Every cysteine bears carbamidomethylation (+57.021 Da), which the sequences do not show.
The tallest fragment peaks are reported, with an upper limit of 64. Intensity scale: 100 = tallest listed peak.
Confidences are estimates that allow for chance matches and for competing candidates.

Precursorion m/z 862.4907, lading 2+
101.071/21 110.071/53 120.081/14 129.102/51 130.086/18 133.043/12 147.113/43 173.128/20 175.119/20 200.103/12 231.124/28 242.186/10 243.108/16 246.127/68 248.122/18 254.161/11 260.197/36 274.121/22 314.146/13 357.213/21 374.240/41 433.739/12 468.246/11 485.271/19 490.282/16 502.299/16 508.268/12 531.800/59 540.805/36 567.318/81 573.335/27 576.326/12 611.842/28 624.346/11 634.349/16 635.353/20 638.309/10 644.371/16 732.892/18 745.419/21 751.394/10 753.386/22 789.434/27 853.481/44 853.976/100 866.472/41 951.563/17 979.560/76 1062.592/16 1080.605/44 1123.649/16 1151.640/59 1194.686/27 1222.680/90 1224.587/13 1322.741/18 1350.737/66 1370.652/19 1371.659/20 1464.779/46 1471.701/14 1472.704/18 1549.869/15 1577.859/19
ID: RPQLEELITAAQNLK
P(correct): 99%
Could also be: none
Chemical formula: C75H130N22O24; Calculated mass: 1722.9628 Da; Error: +2.3 ppm; Share of listed intensity explained: 78%; Cleavages seen: 11 of 14; Source protein: Dystrophin (DMD, P11532); Protein positions: 2524-2538; Precursor neutral mass: 1722.967 Da; Residues the ladder does not order: R1-P2, Q3-E5
Assignments: 101.071 (imm. Q), 129.102 (y1-H2O), 130.086 (y1-NH3), 147.113 (y1), 200.103 (internal-AQ), 242.186 (y2-H2O), 243.108 (internal-QN), 254.161 (b2), 260.197 (y2), 314.146 (internal-AQN), 357.213 (y3-NH3), 374.240 (y3), 433.739 (b7++), 468.246 (internal-PQLE), 485.271 (y4-NH3), 490.282 (b8++), 502.299 (y4), 531.800 (b9-H2O++), 540.805 (b9++), 567.318 (b10-H2O++), 573.335 (y5), 576.326 (b10++), 611.842 (b11++), 624.346 (b5), 644.371 (y6), 732.892 (b13++), 745.419 (y7), 753.386 (b6), 789.434 (b14++), 853.481 (parent-H2O++), 853.976 (parent-NH3++), 866.472 (b7), 951.563 (a8), 979.560 (b8), 1062.592 (b9-H2O), 1080.605 (b9), 1123.649 (a10), 1151.640 (b10), 1194.686 (a11), 1222.680 (b11), 1322.741 (a12), 1350.737 (b12), 1464.779 (b13), 1549.869 (y14-H2O), 1577.859 (b14)

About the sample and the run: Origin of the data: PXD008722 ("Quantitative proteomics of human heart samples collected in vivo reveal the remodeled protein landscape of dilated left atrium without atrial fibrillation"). organism=Homo sapiens. Sample details: material: right atrium biopsy; clinical group: mitral valve regurgitation; fraction: 5. The proteins underwent trypsin digestion. Setup: Q Exactive, HCD.